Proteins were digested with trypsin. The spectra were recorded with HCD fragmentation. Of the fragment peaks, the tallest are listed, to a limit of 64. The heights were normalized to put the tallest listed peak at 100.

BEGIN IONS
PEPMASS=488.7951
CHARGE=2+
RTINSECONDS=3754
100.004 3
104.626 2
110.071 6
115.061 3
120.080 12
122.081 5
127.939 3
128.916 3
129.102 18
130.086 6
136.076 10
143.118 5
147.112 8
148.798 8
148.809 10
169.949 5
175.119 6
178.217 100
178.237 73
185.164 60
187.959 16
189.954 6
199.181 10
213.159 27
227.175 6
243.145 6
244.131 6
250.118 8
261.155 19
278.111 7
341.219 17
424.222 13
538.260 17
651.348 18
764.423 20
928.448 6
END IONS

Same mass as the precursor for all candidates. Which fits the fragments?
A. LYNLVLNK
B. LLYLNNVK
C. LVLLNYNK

Option C. Matched b and y ion counts: 2 for A, 2 for B and 7 for C.

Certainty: 99%
Peak labels: y1-H2O 129.102, y1-NH3 130.086, immonium Y 136.076, y1 147.112, a2 185.164, b2 213.159, y2-H2O 243.145, y2-NH3 244.131, y2 261.155, internal LLN 341.219, y3 424.222, y4 538.260, y5 651.348, y6 764.423